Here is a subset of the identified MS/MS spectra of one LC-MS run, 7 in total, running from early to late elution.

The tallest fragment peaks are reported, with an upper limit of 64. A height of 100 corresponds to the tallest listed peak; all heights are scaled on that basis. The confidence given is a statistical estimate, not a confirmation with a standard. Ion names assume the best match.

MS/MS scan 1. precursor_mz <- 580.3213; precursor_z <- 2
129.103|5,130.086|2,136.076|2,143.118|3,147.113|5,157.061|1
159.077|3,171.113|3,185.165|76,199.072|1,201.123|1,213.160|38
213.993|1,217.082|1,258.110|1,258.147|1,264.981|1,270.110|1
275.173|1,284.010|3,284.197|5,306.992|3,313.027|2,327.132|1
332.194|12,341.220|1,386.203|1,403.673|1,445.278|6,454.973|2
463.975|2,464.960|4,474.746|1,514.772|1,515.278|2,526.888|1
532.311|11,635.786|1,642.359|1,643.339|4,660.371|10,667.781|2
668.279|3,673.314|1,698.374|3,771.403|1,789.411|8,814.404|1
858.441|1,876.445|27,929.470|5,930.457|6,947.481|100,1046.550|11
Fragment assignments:
147.113 → y1
275.173 → y2
332.194 → y3
445.278 → y4
532.311 → y5
660.371 → y6
789.411 → y7
876.445 → y8
947.481 → y9
1046.550 → y10
213.160 → b2
284.197 → b3
129.103 → y1-H2O
130.086 → y1-NH3
258.147 → y2-NH3
515.278 → y5-NH3
642.359 → y6-H2O
643.339 → y6-NH3
771.403 → y7-H2O
386.203 → y7-H2O++
858.441 → y8-H2O
929.470 → y9-H2O
930.457 → y9-NH3
514.772 → y10-H2O++
185.165 → a2
143.118 → internal VA-CO
159.077 → internal AS
171.113 → internal VA
199.072 → internal SE-H2O
201.123 → internal SL
217.082 → internal SE
258.110 → internal EQ
Candidate: IVASEQSLGQK
Match confidence: firm
Share of listed intensity explained: 90%; Backbone bonds with an ion: 10 of 10; Protein match: DNA replication licensing factor MCM4 (MCM4, P33991); Protein positions: 139-149

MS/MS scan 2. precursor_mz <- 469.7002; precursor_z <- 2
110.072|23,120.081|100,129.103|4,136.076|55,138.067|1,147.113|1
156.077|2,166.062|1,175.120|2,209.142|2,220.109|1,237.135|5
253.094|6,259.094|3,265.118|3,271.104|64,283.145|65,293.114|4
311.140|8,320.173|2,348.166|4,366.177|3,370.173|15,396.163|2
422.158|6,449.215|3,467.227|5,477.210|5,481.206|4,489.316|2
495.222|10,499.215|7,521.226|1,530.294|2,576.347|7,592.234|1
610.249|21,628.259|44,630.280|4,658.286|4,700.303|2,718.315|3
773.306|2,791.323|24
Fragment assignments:
271.104 → y2
370.173 → y3
499.215 → y4
628.259 → y5
791.323 → y6
396.163 → y6++
311.140 → b2
253.094 → y2-H2O
481.206 → y4-H2O
610.249 → y5-H2O
773.306 → y6-H2O
283.145 → a2
209.142 → internal VH-CO
237.135 → internal VH
259.094 → internal EE
265.118 → internal YE-CO
293.114 → internal YE
348.166 → internal EVH-H2O
366.177 → internal EVH
422.158 → internal YEE
495.222 → internal EEVH
521.226 → internal YEEV
110.072 → imm H
120.081 → imm F
136.076 → imm Y
Candidate: FYEEVHD
Match confidence: firm
Share of listed intensity explained: 90%; Backbone bonds with an ion: 5 of 6

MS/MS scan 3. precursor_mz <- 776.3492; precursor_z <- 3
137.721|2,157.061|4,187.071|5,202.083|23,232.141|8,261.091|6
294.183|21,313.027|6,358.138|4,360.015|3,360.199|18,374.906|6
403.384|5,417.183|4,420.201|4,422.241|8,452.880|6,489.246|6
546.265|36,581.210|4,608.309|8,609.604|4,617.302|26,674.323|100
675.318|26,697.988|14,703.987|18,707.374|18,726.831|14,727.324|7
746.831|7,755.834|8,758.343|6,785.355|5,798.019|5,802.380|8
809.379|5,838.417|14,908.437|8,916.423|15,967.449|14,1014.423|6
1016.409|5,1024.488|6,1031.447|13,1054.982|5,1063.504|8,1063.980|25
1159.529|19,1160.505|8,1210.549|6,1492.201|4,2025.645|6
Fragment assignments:
232.141 → y2
360.199 → y3
489.246 → y4
546.265 → y5
617.302 → y6
674.323 → y7
802.380 → y8
916.423 → y9
1031.447 → y10
202.083 → b2
809.379 → b8
908.437 → b9
785.355 → y8-NH3
1014.423 → y10-NH3
1054.982 → y21-NH3++
187.071 → internal GE
261.091 → internal ME
294.183 → internal PPV
358.138 → internal DNQ
417.183 → internal GEVM
422.241 → internal PPVQ
Candidate: SNPPVQGEVMEGADNQGAGEQGR
Match confidence: firm
Share of listed intensity explained: 53%; Backbone bonds with an ion: 12 of 22; Protein match: Y-box-binding protein 1 (YBX1, P67809); Protein positions: 209-231

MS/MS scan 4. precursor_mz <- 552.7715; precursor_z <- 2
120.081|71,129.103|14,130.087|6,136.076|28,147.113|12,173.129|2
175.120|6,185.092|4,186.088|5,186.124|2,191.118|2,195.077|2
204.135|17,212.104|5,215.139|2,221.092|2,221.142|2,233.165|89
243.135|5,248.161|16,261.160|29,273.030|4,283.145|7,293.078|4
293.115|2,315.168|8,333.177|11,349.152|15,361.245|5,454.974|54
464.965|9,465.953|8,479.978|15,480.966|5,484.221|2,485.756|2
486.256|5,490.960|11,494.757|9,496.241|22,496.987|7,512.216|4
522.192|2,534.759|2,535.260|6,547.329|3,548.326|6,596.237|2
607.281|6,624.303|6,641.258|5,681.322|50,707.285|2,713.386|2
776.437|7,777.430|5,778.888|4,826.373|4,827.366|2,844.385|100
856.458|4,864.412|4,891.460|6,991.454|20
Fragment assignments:
147.113 → y1
204.135 → y2
333.177 → y3
496.241 → y4
624.303 → y5
681.322 → y6
844.385 → y7
991.454 → y8
261.160 → b2
129.103 → y1-H2O
130.087 → y1-NH3
186.124 → y2-H2O
315.168 → y3-H2O
826.373 → y7-H2O
827.366 → y7-NH3
233.165 → a2
186.088 → internal GQ
221.092 → internal YG
293.115 → internal YE
349.152 → internal YGQ
512.216 → internal YGQY
120.081 → imm F
136.076 → imm Y
Candidate: LFYGQYEGK
Match confidence: firm
Share of listed intensity explained: 67%; Backbone bonds with an ion: 8 of 8; Protein match: Importin-9 (IPO9, Q96P70); Protein positions: 849-857

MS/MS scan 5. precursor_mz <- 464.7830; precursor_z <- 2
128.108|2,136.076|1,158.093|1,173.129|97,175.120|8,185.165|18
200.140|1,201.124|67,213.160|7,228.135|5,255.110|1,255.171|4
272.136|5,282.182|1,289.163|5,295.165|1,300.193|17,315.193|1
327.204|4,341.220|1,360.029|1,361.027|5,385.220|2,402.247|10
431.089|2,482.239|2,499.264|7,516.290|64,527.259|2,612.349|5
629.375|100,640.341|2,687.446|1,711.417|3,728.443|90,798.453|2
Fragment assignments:
175.120 → y1
289.163 → y2
402.247 → y3
516.290 → y4
629.375 → y5
315.193 → y5++
728.443 → y6
201.124 → b2
300.193 → b3
158.093 → y1-NH3
272.136 → y2-NH3
385.220 → y3-NH3
499.264 → y4-NH3
612.349 → y5-NH3
711.417 → y6-NH3
282.182 → b3-H2O
173.129 → a2
185.165 → internal LV-CO
200.140 → internal IN-CO
213.160 → internal LV
228.135 → internal IN
327.204 → internal VIN
341.220 → internal INL
Candidate: SLVINLNR
Match confidence: firm
Share of listed intensity explained: 95%; Backbone bonds with an ion: 6 of 7; Protein match: FACT complex subunit SPT16 (SUPT16H, Q9Y5B9); Protein positions: 650-657

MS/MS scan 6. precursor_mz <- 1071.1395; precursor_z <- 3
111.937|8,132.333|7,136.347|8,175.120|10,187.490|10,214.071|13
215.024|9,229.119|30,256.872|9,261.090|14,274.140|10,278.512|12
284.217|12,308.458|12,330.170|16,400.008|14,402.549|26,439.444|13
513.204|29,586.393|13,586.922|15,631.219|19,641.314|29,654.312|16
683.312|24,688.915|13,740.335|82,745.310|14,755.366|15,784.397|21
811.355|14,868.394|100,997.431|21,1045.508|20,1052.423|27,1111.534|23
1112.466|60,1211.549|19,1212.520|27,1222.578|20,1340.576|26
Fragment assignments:
513.204 → y5
683.312 → y7
740.335 → y8
811.355 → y9
868.394 → y10
997.431 → y11
1112.466 → y12
1211.549 → y13
1340.576 → y14
229.119 → b2
330.170 → b3
641.314 → b6
755.366 → b7
1111.534 → b10
1222.578 → b11-H2O
261.090 → internal ME
654.312 → internal PDVNLD
Candidate: VETPDVNLDQEEEIQMEVDEGAGGINGHAD as its M+1 isotope
Match confidence: good
Share of listed intensity explained: 61%; Backbone bonds with an ion: 14 of 29; Protein match: DNA replication licensing factor MCM6 (MCM6, Q14566); Protein positions: 659-688

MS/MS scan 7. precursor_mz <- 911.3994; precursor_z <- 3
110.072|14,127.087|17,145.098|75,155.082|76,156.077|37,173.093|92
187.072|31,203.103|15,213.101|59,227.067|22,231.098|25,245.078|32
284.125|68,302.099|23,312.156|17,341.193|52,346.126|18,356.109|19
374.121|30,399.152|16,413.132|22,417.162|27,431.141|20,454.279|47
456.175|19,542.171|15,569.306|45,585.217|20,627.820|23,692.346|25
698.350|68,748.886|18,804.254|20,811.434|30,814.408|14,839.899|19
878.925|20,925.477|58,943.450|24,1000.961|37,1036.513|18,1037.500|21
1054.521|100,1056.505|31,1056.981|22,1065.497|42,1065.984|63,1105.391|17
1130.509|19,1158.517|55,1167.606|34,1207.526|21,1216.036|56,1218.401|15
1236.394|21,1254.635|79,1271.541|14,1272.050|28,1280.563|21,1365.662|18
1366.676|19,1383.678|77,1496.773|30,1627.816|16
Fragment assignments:
156.077 → y1
213.101 → y2
341.193 → y3
454.279 → y4
569.306 → y5
698.350 → y6
811.434 → y7
925.477 → y8
1054.521 → y9
1167.606 → y10
1254.635 → y11
627.820 → y11++
1383.678 → y12
692.346 → y12++
1496.773 → y13
748.886 → y13++
1627.816 → y14
814.408 → y14++
878.925 → y15++
943.450 → y16++
1000.961 → y17++
1065.497 → y18++
1158.517 → y20++
1216.036 → y21++
1280.563 → y22++
173.093 → b2
417.162 → b4
1105.391 → b10
1036.513 → y9-H2O
1037.500 → y9-NH3
1365.662 → y12-H2O
1056.981 → y18-NH3++
1207.526 → y21-NH3++
1271.541 → y22-H2O++
1272.050 → y22-NH3++
155.082 → b2-H2O
284.125 → b3-H2O
399.152 → b4-H2O
456.175 → b5-H2O
585.217 → b6-H2O
1218.401 → b11-H2O
145.098 → a2
187.072 → internal GE
203.103 → internal TE-CO
227.067 → internal ED-H2O
231.098 → internal TE
245.078 → internal ED
302.099 → internal EDG
346.126 → internal TED
356.109 → internal EED-H2O
374.121 → internal EED
431.141 → internal EDGE
110.072 → imm H
1366.676 → y12-H2O isotope
Candidate: ATEDGEEDEEMIESIENLEDLKGH
Match confidence: firm
Share of listed intensity explained: 89%; Backbone bonds with an ion: 21 of 23; Protein match: DNA replication licensing factor MCM2 (MCM2, P49736); Protein positions: 157-180

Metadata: Sample organism: Homo sapiens. These are HCD spectra.